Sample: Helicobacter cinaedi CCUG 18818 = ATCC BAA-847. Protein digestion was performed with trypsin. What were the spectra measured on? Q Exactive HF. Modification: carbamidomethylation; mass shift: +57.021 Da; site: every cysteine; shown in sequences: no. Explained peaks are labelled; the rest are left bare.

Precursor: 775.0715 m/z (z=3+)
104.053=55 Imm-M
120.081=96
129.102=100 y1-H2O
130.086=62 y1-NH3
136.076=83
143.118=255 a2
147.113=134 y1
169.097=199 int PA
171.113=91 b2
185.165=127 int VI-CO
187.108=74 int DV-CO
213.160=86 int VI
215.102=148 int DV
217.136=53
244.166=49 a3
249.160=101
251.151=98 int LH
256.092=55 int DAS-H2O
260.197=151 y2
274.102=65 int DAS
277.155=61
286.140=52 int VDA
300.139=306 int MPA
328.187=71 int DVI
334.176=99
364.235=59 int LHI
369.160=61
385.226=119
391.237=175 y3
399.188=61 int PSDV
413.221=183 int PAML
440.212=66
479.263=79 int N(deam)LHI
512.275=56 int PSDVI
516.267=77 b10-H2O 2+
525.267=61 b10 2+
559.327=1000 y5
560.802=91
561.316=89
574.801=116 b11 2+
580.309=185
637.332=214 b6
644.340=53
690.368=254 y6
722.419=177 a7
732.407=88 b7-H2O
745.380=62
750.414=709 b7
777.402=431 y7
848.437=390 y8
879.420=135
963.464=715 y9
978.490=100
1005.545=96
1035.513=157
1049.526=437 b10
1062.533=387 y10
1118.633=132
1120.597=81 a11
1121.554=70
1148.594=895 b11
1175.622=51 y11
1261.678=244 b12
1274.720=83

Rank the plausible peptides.
1. GITN(deam)LHIPSDVIVDASMPAMLK 90%

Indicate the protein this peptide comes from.
Isocitrate dehydrogenase [NADP] (HCBAA847_2314, A0AAI8MQD2), residues 331 to 352 (other genes whose proteins hold it: 1).

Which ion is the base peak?
m/z 559.327 = y5; the last 5 residues (PAMLK), charge 1+.